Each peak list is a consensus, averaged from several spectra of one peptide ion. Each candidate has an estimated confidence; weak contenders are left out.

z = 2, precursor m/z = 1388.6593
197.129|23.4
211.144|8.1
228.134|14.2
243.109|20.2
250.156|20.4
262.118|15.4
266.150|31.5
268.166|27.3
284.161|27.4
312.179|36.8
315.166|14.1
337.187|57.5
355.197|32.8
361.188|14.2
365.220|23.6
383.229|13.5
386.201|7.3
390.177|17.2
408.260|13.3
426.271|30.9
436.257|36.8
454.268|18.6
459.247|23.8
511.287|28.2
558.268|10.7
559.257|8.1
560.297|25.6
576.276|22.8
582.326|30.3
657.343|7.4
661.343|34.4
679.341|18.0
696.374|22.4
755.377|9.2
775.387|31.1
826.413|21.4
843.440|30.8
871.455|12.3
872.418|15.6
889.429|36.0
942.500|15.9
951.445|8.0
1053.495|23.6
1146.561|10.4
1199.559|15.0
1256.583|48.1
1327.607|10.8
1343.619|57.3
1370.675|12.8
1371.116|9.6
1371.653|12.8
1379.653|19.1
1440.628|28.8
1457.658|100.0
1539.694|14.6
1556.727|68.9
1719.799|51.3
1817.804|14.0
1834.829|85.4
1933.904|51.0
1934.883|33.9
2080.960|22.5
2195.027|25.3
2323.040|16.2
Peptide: APVSVQNFVDYVNSGFYNNTTFHR - more likely than not, 70%; else APVSVQNFVN[Deamidated]YVNSGFYNNTTFHR - less likely, 20%
Assigned peaks, assuming the first:
197.129,internal PV
228.134,internal VQ
243.109,internal QN
250.156,b3-H2O
262.118,internal NF
266.150,internal PVS-H2O
268.166,b3
284.161,internal PVS
312.179,y2
315.166,internal SVQ
337.187,b4-H2O
355.197,b4
361.188,internal NFV
383.229,internal PVSV
390.177,internal QNF
426.271,a5
436.257,b5-H2O
454.268,b5
459.247,y3
511.287,internal PVSVQ
560.297,y4
582.326,b6
661.343,y5
679.341,b7-NH3
696.374,b7
775.387,y6
826.413,b8-NH3
843.440,b8
889.429,y7
942.500,b9
1199.559,y9
1256.583,y10
1343.619,y11
1379.653,parent-H2O^2
1440.628,y12-NH3
1457.658,y12
1539.694,y13-NH3
1556.727,y13
1719.799,y14
1817.804,y15-NH3
1834.829,y15
1933.904,y16
1934.883,y16 M+1
2080.960,y17
2195.027,y18
2323.040,y19

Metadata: Origin (species): Escherichia coli. The data were collected using HCD fragmentation.